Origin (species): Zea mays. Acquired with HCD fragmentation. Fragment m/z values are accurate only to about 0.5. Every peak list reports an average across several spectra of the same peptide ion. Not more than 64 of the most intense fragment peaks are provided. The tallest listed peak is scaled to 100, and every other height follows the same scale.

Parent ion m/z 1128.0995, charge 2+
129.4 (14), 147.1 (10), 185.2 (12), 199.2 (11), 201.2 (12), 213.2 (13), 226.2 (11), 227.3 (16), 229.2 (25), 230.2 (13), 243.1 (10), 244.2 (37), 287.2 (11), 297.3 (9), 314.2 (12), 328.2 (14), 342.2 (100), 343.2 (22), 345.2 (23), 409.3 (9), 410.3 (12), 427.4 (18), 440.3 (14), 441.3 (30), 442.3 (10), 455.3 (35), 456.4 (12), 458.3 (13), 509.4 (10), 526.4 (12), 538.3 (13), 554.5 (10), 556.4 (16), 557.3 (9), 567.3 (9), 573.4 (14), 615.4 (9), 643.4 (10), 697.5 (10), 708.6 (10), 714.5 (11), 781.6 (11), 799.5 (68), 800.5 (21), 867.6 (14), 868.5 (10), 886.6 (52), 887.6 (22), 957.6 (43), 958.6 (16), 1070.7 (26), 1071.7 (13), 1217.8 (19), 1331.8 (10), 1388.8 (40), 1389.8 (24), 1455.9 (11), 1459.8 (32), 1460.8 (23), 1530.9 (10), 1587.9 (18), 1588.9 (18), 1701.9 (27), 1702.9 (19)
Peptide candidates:
#1 LDILVNGAAGNFLASPEDLTPK: 99%
PTMs: none
Monoisotopic mass: 2254.1845 Da
Explained intensity: 80%
Backbone bonds with an ion: 19 of 21
Labelled peaks: y(1) = 147.1, a(2) = 201.2, y(2)-H2O = 226.2, y(2)-NH3 = 227.3, b(2) = 229.2, y(2) = 244.2, a(3) = 314.2, y(3)-NH3 = 328.2, b(3) = 342.2, y(3) = 345.2, a(4) = 427.4, y(4)-H2O = 440.3, y(4)-NH3 = 441.3, y(4)-NH3 13C = 442.3, b(4) = 455.3, b(4) 13C = 456.4, y(4) = 458.3, a(5) = 526.4, b(5) = 554.5, y(5)-NH3 = 556.4, y(5) = 573.4, a(7) = 697.5, b(7)-NH3 = 708.6, y(7)-H2O = 781.6, y(7) = 799.5, y(7) 13C = 800.5, b(9) = 867.6, y(8) = 886.6, y(8) 13C = 887.6, y(9) = 957.6, y(9) 13C = 958.6, y(10) = 1070.7, y(11) = 1217.8, y(12) = 1331.8, y(13) = 1388.8, y(13) 13C = 1389.8, y(14) = 1459.8, y(14) 13C = 1460.8, y(15) = 1530.9, y(16) = 1587.9, y(16) 13C = 1588.9, y(17) = 1701.9, y(17) 13C = 1702.9